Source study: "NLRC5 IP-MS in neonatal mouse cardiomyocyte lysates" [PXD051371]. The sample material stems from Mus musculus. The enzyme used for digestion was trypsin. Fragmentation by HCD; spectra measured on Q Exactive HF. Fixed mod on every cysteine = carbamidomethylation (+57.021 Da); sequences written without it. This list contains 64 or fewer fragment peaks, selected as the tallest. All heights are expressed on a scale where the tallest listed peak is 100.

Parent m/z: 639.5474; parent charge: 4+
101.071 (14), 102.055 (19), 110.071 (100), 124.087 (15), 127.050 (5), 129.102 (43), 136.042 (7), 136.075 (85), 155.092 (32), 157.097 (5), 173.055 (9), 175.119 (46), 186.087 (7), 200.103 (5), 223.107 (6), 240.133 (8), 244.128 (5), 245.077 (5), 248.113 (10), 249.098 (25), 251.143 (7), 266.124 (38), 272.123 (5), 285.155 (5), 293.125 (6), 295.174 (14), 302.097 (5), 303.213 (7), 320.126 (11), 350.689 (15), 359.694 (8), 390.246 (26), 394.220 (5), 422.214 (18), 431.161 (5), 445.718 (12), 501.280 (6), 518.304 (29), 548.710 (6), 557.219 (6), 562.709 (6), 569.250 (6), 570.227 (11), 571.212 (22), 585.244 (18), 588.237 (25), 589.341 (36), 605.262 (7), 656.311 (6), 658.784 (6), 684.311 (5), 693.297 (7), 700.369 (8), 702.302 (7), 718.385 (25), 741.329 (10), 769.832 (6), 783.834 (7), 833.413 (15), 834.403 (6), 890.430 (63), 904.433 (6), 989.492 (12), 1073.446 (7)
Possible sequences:
* HQGVM[+31.9898]VGM[+15.9949]GQKDSYVGDEAQSKR (confidence 0.90)
Mods: dioxidation on M5 and oxidation on M8 | Formula: C103H167N33O39S2 | Monoisotopic mass: 2554.1540 Da | Intensity explained: 83% | Cleavages seen: 18 of 22 | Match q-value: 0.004 | Neutral mass: 2554.160 Da | Order not fixed by the main ion series: H1-Q2, G3-V4, G9-Q10, K11-D12
Fragment matches: {"imm(Q)": 101.071, "imm(E)": 102.055, "imm(H)": 110.071, "internal GV-28": 129.102, "imm(Y)": 136.075, "internal GV": 157.097, "internal GD": 173.055, "y1": 175.119, "internal QG": 186.087, "internal AQ": 200.103, "y6^3": 240.133, "internal KD": 244.128, "internal DE": 245.077, "b2-18": 248.113, "b2-17": 249.098, "y4-17^2": 251.143, "b2": 266.124, "internal VGD": 272.123, "internal QGV": 285.155, "b5^2": 293.125, "y5^2": 295.174, "internal GDE": 302.097, "y2": 303.213, "internal GVM[+31.9898]": 320.126, "y6-18^2": 350.689, "y6^2": 359.694, "y3": 390.246, "a4": 394.220, "b4": 422.214, "y8^2": 445.718, "y4-17": 501.280, "y4": 518.304, "b5": 585.244, "y5": 589.341, "b12^2": 658.784, "b6": 684.311, "b13-18^2": 693.297, "y6-18": 700.369, "b13^2": 702.302, "y6": 718.385, "b7": 741.329, "b14^2": 783.834, "y7": 833.413, "y15^2": 834.403, "y8": 890.430, "y9": 989.492, "b10": 1073.446}